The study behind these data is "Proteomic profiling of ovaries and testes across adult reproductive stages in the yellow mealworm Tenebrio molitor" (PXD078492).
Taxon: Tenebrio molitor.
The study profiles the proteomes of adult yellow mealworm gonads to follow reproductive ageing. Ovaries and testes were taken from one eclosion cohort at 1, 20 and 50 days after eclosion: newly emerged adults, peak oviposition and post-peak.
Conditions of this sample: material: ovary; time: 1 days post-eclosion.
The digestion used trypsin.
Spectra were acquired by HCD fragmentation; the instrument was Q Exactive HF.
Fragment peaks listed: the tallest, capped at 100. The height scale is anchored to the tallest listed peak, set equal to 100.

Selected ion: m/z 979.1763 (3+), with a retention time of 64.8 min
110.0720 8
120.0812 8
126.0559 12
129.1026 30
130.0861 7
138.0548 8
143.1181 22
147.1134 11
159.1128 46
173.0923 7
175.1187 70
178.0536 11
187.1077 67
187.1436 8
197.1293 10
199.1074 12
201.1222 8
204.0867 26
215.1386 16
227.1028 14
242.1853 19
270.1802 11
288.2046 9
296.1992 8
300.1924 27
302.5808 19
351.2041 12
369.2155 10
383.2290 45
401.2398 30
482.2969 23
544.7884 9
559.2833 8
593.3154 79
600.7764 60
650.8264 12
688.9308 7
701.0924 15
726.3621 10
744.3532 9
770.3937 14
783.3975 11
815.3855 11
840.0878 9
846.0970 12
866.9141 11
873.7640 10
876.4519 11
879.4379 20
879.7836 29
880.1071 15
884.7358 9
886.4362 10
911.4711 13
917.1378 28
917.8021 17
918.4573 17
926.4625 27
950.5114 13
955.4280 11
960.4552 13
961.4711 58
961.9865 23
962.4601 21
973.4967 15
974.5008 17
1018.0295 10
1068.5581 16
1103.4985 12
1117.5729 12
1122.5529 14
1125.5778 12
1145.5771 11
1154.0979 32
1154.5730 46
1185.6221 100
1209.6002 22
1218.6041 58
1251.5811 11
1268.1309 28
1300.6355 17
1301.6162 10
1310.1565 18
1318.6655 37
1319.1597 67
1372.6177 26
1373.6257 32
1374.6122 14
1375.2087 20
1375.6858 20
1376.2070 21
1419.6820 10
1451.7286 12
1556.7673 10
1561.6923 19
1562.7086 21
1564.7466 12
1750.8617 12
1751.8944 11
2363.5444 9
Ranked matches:
#1 SVITVEGNTLHEVQKDPNGGKETVIDR (prob. 0.99)
PTMs: none; Share of listed intensity explained: 48%; Bonds covered: 12 of 26; Protein match: Fatty acid-binding protein, muscle (GEV33_010106, A0A8J6HDJ3); Protein positions: 85-111; Organism: Tenebrio molitor; Precursor neutral mass: 2934.507 Da; Order taken from the database: S1-V2, L10-K15, N18-D26
Assigned peaks:
  110.0720 imm(H)
  159.1128 a2
  175.1187 y1
  187.1077 b2
  187.1436 internal-IT-28
  197.1293 internal-IT-18
  201.1222 internal-TV
  215.1386 internal-IT
  300.1924 b3
  383.2290 b4-18
  401.2398 b4
  482.2969 b5-18
  544.7884 y10^2
  593.3154 y11^2
  650.8264 y12^2
  770.3937 y14-17^2
  783.3975 b8-17
  917.1378 y25^3
  973.4967 prec-17^3
  1018.0295 y18^2
  1068.5581 y19^2
  1125.5778 y20^2
  1145.5771 y21-17^2
  1154.0979 y21^2
  1185.6221 y11
  1209.6002 y22-18^2
  1218.6041 y22^2
  1268.1309 y23^2
  1300.6355 y12
  1310.1565 y24-17^2
  1318.6655 y24^2
  1319.1597 y24^2 M+1
  1375.2087 y25^2